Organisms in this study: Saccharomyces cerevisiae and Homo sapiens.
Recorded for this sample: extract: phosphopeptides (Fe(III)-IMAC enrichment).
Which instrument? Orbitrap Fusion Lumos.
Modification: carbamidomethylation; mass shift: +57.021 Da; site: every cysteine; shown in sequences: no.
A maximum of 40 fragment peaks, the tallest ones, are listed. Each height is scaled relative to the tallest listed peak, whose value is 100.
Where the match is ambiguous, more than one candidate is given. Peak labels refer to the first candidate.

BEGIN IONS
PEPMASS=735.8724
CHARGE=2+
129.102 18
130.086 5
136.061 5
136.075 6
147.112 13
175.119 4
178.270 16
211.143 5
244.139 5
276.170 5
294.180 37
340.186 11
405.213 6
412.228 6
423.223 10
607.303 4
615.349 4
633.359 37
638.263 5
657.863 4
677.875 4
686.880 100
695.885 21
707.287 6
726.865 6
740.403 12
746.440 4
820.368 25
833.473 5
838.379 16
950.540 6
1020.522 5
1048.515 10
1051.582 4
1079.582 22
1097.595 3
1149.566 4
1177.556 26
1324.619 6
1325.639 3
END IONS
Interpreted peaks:
147.112  y1 +K
294.180  y2 +F
423.223  y3 +E
633.359  y5 +PL
746.440  y6 +L
833.473  y7 +S
244.139  b2 +SR
638.263  b5 +S[Phospho]VQ
838.379  b7 +SL
1048.515  b9 +PL
1177.556  b10 +E
1324.619  b11 +F
129.102  y1-18
130.086  y1-17
276.170  y2-18
405.213  y3-18
615.349  y5-18
412.228  b4-98
707.287  b6-18
740.403  b7-98
820.368  b7-18
950.540  b9-98
1079.582  b10-98
1020.522  a9
1149.566  a10
686.880  precursor-98(2+)
726.865  precursor-18(2+)
211.143  internal LP
340.186  internal PLE
1325.639  b11 iso1
Hits:
1) SRS[Phospho]VQSLPLEFK - secure, 98%
Mods: phosphorylation on S3 | Monoisotopic mass: 1469.7279 Da | Order not shown by the fragments: S1-R2, S3-Q5, P8-L9